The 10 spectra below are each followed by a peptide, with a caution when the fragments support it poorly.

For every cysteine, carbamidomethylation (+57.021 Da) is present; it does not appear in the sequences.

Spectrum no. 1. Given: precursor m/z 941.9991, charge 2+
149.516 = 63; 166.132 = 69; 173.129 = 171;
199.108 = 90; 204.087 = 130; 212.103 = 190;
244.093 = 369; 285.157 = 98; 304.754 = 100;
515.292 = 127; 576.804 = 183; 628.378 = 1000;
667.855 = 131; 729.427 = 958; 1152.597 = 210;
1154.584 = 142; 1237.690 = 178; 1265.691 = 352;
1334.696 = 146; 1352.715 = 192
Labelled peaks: {"y11": 1154.58, "b5": 515.29, "b6 +I": 628.38, "b7 +T": 729.43, "b11": 1152.60, "b11 2+": 576.80, "b12 +L": 1265.69, "b13 +S": 1352.72, "y3-H2O": 285.16, "b13-H2O": 1334.70, "b13-H2O 2+": 667.86, "a12": 1237.69, "int(TP)": 199.11, "int(PN)": 212.10, "int(DQ)": 244.09}
Sequence: SARTVITPDPNLSIDQVG, probability 0.90

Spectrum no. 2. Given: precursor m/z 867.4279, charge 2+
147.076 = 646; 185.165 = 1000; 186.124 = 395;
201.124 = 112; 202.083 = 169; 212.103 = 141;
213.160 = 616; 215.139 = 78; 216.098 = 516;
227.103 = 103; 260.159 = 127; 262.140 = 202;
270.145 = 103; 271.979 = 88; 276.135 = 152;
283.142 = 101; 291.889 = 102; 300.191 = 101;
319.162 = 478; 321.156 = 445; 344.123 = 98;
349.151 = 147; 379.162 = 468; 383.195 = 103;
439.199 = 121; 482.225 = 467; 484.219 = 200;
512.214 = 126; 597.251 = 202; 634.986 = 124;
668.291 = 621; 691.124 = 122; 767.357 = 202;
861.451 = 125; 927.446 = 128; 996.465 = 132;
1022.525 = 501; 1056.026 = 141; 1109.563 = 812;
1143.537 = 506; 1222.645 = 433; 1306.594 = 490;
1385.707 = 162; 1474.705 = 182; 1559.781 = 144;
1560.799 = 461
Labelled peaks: {"y1 +Q": 147.08, "y2 +L": 260.16, "y9": 1022.53, "y10 +S": 1109.56, "y11 +I": 1222.65, "y12 +Y": 1385.71, "b3 +SGG": 202.08, "b4 +F": 349.15, "b5 +Y": 512.21, "b14": 1474.71, "a4": 321.16, "a5": 484.22}
Sequence: SGGFYISPRSTFSSLQ, probability 0.90

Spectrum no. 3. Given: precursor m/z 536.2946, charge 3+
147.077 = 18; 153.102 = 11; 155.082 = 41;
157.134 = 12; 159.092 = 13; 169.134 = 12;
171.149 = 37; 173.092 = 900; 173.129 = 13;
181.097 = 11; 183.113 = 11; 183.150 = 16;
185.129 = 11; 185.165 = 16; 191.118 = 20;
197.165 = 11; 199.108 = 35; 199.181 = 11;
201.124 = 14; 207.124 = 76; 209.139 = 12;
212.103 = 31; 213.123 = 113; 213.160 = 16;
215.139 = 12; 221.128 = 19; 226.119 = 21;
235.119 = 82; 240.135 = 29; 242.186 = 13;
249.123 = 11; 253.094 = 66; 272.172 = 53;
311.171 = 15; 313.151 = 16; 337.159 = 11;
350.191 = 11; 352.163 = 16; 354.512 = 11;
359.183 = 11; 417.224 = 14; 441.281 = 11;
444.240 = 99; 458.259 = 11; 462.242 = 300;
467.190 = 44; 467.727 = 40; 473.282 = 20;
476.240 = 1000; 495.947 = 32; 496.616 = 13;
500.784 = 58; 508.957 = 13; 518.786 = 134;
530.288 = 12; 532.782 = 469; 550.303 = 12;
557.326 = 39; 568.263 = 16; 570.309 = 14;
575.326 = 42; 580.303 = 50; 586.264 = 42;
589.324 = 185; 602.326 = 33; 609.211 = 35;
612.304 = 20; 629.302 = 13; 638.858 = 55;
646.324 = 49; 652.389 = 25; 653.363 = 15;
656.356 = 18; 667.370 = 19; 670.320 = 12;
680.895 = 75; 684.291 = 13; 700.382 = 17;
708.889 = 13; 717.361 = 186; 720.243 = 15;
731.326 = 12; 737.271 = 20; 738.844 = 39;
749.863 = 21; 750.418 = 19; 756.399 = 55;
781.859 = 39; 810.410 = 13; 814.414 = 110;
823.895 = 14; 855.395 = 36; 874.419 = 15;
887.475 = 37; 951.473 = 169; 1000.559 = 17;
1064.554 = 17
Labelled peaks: {"y2 +PG": 173.09, "b2 +KL": 242.19, "b5 +QM[Oxidation]E": 646.32, "b6 +A": 717.36, "b6 2+": 359.18, "b7 +P": 814.41, "b8 +H": 951.47, "b8 2+": 476.24, "b9 +I": 1064.55, "b9 2+": 532.78, "b10 2+ +I": 589.32, "b11 2+ +V": 638.86, "b12 2+ +G": 667.37, "y2-H2O": 155.08, "y4-H2O": 313.15, "b5-NH3": 629.30, "b6-CH4SO": 653.36, "b7-CH4SO": 750.42, "b8-CH4SO": 887.48, "b8-NH3 2+": 467.73, "b9-CH4SO": 1000.56, "b13-H2O 2+": 708.89, "p-H2O 3+": 530.29, "int(TP-H2O)": 181.10, "int(IV-CO)": 185.17, "int(TP)": 199.11, "int(PH-CO)": 207.12, "int(IV)": 213.16, "int(PH)": 235.12}
Sequence: KLQM[Oxidation]EAPHIIVGTPG, probability 0.99

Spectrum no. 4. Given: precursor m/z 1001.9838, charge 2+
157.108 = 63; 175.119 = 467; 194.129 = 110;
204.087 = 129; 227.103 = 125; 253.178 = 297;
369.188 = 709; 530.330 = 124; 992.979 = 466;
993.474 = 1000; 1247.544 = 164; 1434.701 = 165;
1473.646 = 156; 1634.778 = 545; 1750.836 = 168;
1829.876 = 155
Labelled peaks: {"y1 +R": 175.12, "y4 +ILE": 530.33, "y11": 1434.70, "y13 +AE": 1634.78, "b3 +RPD": 369.19, "b10": 1247.54, "b12 +PE": 1473.65, "y1-H2O": 157.11, "p-H2O 2+": 992.98, "p-NH3 2+": 993.47, "int(PE)": 227.10}
Sequence: RPDAEYWNSQPEILER, probability 0.90

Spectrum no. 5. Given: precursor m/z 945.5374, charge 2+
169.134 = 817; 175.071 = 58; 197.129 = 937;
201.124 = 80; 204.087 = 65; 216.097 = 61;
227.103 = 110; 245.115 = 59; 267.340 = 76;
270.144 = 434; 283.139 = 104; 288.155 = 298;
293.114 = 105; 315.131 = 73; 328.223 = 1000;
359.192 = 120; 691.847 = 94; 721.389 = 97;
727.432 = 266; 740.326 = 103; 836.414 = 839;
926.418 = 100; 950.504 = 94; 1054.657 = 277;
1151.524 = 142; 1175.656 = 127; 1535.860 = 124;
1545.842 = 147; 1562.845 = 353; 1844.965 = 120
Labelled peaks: {"y3 +PVL": 328.22, "y10": 1054.66, "b2 +SS": 175.07, "b3 +I": 288.16, "b4 +A": 359.19, "b7 +SFK": 721.39, "b8 +D": 836.41, "b15": 1562.85, "b3-H2O": 270.14, "int(PV-CO)": 169.13, "int(PV)": 197.13, "int(SI)": 201.12}
Sequence: SSIASFKDPKISTSLPVL, probability 0.90

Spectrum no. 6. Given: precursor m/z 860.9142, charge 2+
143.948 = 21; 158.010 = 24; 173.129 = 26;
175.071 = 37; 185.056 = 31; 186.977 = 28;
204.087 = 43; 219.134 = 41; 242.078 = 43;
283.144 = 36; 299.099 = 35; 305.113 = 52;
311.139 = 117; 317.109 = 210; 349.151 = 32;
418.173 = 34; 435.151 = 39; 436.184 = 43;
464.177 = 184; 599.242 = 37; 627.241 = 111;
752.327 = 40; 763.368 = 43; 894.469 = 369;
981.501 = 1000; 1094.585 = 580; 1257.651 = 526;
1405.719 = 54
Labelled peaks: {"y2 +SL": 219.13, "y8": 894.47, "y9 +S": 981.50, "y10 +I": 1094.59, "y11 +Y": 1257.65, "b4": 317.11, "b5 +F": 464.18, "b6 +Y": 627.24, "b2-H2O": 185.06, "b3-H2O": 242.08, "b4-H2O": 299.10, "a2": 175.07, "a5": 436.18, "a6": 599.24, "int(FY-CO)": 283.14, "int(FY)": 311.14, "int(SGGF)": 349.15}
Sequence: DSGGFYISPRSTFSSL, probability 0.90

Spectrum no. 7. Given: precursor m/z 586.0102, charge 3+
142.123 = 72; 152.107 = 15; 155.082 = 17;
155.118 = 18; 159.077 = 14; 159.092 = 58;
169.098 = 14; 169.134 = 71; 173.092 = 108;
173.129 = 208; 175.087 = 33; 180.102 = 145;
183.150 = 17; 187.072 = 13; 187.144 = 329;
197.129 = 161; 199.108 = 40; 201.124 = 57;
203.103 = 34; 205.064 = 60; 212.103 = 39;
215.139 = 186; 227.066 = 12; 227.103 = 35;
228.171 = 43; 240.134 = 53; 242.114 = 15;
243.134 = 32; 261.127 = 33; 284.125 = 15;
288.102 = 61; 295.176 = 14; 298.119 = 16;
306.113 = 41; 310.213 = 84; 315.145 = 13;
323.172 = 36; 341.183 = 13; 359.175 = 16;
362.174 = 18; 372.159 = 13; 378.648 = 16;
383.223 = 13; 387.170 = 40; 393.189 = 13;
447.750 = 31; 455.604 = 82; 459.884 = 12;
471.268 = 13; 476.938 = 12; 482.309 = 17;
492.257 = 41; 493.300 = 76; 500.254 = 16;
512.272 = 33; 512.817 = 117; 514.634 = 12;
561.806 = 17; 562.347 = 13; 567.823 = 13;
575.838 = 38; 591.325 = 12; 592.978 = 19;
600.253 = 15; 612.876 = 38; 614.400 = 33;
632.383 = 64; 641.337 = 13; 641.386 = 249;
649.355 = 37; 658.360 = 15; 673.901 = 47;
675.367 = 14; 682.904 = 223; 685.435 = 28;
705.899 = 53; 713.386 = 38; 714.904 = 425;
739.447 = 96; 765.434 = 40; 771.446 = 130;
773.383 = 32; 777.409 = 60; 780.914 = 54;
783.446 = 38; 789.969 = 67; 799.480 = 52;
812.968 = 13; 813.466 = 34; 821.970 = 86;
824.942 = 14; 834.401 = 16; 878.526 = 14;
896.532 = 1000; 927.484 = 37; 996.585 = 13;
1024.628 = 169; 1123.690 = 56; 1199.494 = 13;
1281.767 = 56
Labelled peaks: {"y5": 614.40, "y6 +A": 685.44, "y7 +N": 799.48, "y8 +P": 896.53, "y9 +K": 1024.63, "y9 2+": 512.82, "y10 +V": 1123.69, "y10 2+": 562.35, "y11 2+ +T": 612.88, "y12 +G": 1281.77, "y12 2+": 641.39, "y13 2+ +M[Oxidation]": 714.90, "y13 3+": 476.94, "y14 2+ +I": 771.45, "y14 3+": 514.63, "y15 2+ +T": 821.97, "b2 +IT": 215.14, "b15 2+": 812.97, "y12-H2O 2+": 632.38, "y13-CH4SO 2+": 682.90, "y13-H2O 2+": 705.90, "y14-CH4SO 2+": 739.45, "y15-CH4SO 2+": 789.97, "b2-H2O": 197.13, "b3-H2O": 310.21, "a2": 187.14, "int(GT)": 159.08, "int(TV-CO)": 173.13, "int(TV)": 201.12, "int(M[Oxidation]G)": 205.06, "int(PN)": 212.10, "int(VK)": 228.17, "int(IM[Oxidation])": 261.13, "int(M[Oxidation]GT-H2O)": 288.10, "int(M[Oxidation]GT)": 306.11, "int(TIM[Oxidation])": 362.17}
Sequence: ITIM[Oxidation]GTVKPNANRIVL, probability 0.99

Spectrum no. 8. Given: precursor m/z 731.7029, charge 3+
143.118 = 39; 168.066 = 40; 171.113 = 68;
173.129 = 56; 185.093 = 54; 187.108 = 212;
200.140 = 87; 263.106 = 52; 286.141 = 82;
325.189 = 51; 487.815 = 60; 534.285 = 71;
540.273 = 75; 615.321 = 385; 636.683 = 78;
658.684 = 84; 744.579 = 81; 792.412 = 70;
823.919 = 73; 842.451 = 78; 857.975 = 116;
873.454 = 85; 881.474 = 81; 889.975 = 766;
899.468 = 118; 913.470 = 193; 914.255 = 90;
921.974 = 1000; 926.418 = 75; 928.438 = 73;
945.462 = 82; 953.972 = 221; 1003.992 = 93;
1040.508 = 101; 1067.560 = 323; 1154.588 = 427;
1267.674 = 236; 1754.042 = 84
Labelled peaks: {"y2 +PA": 187.11, "y6": 615.32, "y8 +NI": 842.45, "y9 +G": 899.47, "y11 +PA": 1067.56, "y11 2+": 534.29, "y12 +S": 1154.59, "y13 +I": 1267.67, "y21 2+": 1040.51, "b2 +LG": 171.11, "b3 +D": 286.14, "b9": 926.42, "b20 2+": 1003.99, "y9-H2O": 881.47, "y19-H2O 2+": 945.46, "a2": 143.12, "int(SP)": 185.09}
Sequence: LGDSVTTDHISPAGNIARNSPA, probability 0.90

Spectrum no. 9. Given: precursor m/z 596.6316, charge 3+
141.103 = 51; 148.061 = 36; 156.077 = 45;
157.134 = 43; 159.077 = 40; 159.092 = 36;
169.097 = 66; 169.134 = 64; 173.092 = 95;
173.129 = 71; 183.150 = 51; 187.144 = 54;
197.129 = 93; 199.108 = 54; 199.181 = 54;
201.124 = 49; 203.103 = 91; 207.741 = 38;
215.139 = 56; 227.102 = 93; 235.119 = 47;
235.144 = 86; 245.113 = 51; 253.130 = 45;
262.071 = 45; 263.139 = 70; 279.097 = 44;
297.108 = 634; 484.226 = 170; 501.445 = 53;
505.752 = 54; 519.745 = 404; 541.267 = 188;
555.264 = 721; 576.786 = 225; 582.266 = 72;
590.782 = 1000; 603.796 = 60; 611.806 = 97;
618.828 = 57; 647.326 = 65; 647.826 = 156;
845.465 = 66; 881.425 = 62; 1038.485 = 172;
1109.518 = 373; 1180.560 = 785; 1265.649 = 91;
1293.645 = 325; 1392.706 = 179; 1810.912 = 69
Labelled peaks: {"y2 +YD": 297.11, "b2 +AP": 169.10, "b9": 1038.49, "b9 2+": 519.75, "b10 +A": 1109.52, "b10 2+": 555.26, "b11 +A": 1180.56, "b11 2+": 590.78, "b12 +I": 1293.65, "b12 2+": 647.33, "b13 +V": 1392.71, "y2-H2O": 279.10, "b11-NH3 2+": 582.27, "a2": 141.10, "a12": 1265.65, "int(VY-CO)": 235.14, "int(VY)": 263.14}
Sequence: APMYYRGAQAAIVVYD, probability 0.90

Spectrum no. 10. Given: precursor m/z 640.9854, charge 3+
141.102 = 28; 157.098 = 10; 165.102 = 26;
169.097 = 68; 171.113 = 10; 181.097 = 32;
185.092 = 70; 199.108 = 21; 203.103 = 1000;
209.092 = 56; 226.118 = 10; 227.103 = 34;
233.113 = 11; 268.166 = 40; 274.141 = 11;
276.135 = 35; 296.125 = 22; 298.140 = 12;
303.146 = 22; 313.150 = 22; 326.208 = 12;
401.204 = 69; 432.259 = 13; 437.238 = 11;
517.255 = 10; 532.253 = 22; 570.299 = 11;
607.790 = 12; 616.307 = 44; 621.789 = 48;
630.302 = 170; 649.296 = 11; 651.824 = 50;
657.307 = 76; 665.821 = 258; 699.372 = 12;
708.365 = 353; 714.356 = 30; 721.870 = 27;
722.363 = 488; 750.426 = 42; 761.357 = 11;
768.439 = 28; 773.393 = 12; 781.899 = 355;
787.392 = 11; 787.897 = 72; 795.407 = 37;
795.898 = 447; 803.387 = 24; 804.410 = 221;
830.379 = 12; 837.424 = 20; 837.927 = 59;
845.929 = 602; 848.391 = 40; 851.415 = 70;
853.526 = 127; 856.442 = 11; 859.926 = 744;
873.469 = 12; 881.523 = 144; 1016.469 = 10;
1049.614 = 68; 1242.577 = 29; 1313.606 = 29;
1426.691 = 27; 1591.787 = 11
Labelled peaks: {"y2 +PS": 203.10, "b2 +IG": 171.11, "b5 +NER": 570.30, "b7 +FR": 873.47, "b7 2+": 437.24, "b8 2+ +C": 517.26, "b10 2+ +PE": 630.30, "b11 2+ +A": 665.82, "b12 2+ +L": 722.36, "b13 2+ +F": 795.90, "b14 2+ +Q": 859.93, "y2-H2O": 185.09, "y3-H2O": 313.15, "b7-NH3": 856.44, "b8-NH3": 1016.47, "b10-NH3": 1242.58, "b10-NH3 2+": 621.79, "b11-NH3": 1313.61, "b11-NH3 2+": 657.31, "b12-NH3": 1426.69, "b14-NH3 2+": 851.42, "int(PE-CO)": 199.11, "int(PE-H2O)": 209.09, "int(QP)": 226.12, "int(PE)": 227.10, "int(FQ)": 276.14, "int(PEA)": 298.14}
Sequence: IGNERFRCPEALFQPS, probability 0.75; alternatively IGNERFRCPEAIFQPS, probability 0.25

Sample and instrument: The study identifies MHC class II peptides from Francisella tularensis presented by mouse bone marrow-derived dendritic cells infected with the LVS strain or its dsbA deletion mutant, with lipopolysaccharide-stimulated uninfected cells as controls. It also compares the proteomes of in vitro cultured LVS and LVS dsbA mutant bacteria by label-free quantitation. Digestion: none; peptides measured without protease treatment. Mass spectrometer: Q Exactive.